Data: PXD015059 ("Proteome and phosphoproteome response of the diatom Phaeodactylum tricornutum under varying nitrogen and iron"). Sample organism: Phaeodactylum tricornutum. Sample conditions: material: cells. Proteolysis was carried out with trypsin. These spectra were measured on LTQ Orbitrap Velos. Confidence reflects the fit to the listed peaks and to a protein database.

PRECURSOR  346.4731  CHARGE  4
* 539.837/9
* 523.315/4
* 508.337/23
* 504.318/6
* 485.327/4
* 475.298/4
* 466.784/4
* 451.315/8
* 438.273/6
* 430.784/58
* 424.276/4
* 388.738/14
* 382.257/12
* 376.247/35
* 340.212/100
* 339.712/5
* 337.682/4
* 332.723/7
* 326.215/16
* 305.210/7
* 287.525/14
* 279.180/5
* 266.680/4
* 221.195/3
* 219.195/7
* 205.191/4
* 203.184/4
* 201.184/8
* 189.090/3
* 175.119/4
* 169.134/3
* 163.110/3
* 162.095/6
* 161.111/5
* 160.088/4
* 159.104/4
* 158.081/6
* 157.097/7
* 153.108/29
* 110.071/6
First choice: (itraq8)-AFPVGK(itraq8)R
Reliability: favoured
Measured neutral mass: 1381.863 Da
Ions assigned: 175.119 = y1 +R, 332.723 = y3 2+ +GK(itraq8), 382.257 = y4 2+ +V, 430.784 = y5 2+ +P, 287.525 = y5 3+, 504.318 = y6 2+ +F, 376.247 = b1 +(itraq8)-A, 523.315 = b2 +F, 305.210 = cleaved tag